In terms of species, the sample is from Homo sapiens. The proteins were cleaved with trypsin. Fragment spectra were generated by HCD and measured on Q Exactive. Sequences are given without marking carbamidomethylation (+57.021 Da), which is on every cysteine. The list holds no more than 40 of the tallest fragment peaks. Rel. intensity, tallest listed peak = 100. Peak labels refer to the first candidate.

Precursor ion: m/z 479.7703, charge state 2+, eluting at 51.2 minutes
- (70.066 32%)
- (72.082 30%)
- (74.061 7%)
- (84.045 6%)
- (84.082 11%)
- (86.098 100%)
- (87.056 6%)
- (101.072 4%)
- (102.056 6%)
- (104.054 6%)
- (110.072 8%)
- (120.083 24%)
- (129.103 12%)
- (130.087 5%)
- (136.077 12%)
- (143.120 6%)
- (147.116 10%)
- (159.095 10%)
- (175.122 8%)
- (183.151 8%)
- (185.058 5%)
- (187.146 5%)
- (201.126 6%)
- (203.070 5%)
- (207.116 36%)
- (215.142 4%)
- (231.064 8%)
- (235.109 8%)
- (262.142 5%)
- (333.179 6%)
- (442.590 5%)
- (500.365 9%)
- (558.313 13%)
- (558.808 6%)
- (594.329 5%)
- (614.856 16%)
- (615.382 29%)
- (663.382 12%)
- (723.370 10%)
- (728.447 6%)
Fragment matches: 72.082 -> imm. V, 86.098 -> imm. L/I, 175.122 -> y1, 203.070 -> a2, 231.064 -> b2, 500.365 -> y4, 615.382 -> y5
Putative peptide: DDIDLIVR
Match probability: 60%